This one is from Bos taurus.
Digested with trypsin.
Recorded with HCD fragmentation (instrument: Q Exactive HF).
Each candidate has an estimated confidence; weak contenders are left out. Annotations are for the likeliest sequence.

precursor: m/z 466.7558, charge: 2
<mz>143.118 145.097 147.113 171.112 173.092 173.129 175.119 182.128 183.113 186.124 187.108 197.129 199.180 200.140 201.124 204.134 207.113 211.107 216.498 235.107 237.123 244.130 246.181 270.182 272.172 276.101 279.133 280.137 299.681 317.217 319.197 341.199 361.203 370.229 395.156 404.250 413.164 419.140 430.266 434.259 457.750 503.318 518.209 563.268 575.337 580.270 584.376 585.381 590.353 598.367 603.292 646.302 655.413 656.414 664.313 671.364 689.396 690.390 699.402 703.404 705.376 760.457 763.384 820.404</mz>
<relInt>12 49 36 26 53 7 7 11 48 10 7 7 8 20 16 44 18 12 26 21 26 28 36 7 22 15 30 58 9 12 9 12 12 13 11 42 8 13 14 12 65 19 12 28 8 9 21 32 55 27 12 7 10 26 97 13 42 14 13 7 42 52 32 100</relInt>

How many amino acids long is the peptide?
9 residues in total.

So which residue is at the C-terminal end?
K, that is, lysine.

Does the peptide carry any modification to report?
No, none to report.

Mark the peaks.
147.113 → y1 +K
204.134 → y2 +G
317.217 → y3 +I
404.250 → y4 +S
503.318 → y5 +V
590.353 → y6 +S
705.376 → y7 +D
186.124 → y2-H2O
187.108 → y2-NH3
211.107 → b2-NH3
413.164 → b4-NH3
200.140 → a2
457.750 → prec-H2O²⁺

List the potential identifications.
QVDSVSIGK, probability 0.99

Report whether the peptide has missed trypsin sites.
Zero.